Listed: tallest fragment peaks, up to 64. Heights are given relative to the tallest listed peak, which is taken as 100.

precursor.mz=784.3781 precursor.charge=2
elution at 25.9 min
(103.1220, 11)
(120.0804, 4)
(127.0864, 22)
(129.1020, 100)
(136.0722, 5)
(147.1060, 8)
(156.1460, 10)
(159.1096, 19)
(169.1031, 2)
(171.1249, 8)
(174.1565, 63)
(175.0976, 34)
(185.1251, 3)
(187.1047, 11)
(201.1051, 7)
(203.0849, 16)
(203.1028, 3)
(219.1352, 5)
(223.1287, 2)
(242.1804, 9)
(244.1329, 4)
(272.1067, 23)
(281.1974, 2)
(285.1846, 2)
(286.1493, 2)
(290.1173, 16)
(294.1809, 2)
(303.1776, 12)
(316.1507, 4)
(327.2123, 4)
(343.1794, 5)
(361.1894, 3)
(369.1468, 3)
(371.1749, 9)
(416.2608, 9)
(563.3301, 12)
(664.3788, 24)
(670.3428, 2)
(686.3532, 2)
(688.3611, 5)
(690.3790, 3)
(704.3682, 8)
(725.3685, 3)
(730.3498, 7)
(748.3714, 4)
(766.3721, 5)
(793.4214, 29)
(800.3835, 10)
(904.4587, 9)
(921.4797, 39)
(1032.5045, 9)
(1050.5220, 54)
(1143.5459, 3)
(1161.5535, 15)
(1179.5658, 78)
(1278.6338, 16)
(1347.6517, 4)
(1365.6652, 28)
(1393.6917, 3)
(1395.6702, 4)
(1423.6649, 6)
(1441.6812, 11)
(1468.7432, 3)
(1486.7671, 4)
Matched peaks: 120.0804 is Imm-F, 203.0849 is b2, 272.1067 is b3-H2O, 286.1493 is y2-NH3, 290.1173 is b3, 303.1776 is y2, 316.1507 is int(SVE), 371.1749 is b4-H2O, 416.2608 is y3, 563.3301 is y4, 664.3788 is y5, 793.4214 is y6, 904.4587 is y7-NH3, 921.4797 is y7, 1032.5045 is y8-H2O, 1050.5220 is y8, 1161.5535 is y9-H2O, 1179.5658 is y9, 1278.6338 is y10, 1347.6517 is y11-H2O, 1365.6652 is y11
Peptide call: AMSVEEQETFIQR
Confidence: 99%
Mass error: +4.4 ppm
Cleavages seen: 10 of 12
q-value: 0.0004
Precursor neutral mass: 1566.742 Da
Stretches of unproven order: A1-M2, Q12-R13

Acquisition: Peptides were produced with trypsin as the protease.